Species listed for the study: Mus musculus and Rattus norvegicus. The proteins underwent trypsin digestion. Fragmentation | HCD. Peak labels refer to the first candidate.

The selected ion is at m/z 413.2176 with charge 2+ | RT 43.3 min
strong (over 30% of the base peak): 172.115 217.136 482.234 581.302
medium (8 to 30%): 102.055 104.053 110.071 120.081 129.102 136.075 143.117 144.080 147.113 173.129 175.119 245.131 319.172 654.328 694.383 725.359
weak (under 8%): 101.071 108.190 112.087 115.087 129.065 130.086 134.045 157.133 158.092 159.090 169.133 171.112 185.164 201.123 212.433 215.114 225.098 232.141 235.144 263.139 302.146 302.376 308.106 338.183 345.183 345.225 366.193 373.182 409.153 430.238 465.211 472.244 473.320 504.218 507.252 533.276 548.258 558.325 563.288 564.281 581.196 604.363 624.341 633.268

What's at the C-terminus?
It is arginine (R).

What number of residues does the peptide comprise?
It contains 7 residues.

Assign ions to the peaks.
- y1 +R, 175.119
- y2 +G, 232.141
- y3 +S, 319.172
- y4 +Y, 482.234
- y5 +V, 581.302
- y6 +I, 694.383
- b2 +MI, 245.131
- y1-NH3, 158.092
- y2-NH3, 215.114
- y3-NH3, 302.146
- y4-NH3, 465.211
- y5-H2O, 563.288
- y5-NH3, 564.281
- a2, 217.136
- int(VY-CO), 235.144
- int(VY), 263.139
- imm M, 104.053
- imm R-NH3, 112.087
- imm Y, 136.075

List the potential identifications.
MIVYSGR - secure